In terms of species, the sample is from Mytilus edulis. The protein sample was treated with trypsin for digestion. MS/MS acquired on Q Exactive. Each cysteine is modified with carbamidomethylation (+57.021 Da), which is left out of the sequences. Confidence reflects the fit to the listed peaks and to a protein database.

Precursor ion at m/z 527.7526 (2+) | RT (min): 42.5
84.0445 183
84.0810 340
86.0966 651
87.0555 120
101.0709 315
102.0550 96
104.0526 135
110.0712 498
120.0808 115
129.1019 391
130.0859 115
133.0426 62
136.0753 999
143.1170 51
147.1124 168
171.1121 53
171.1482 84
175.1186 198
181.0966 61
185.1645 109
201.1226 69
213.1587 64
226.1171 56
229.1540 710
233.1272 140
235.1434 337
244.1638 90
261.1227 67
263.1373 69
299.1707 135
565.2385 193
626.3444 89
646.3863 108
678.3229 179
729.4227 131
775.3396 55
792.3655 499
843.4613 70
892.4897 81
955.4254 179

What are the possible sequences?
VYNLCTER, probability 99%

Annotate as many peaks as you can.
immonium E-H2O (84.0445), immonium L/I (86.0966), immonium N (87.0555), immonium E (102.0550), immonium C(cam) (133.0426), immonium Y (136.0753), y1 (175.1186), a2 (235.1434), b2 (263.1373), y4 (565.2385), y5 (678.3229), y6-NH3 (775.3396), y6 (792.3655), y7 (955.4254)

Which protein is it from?
Phosphatidylinositol 3,4,5-trisphosphate 3-phosphatase and dual-specificity protein phosphatase PTEN (MEDL_31416, A0A8S3SBM2), residues 66 to 73.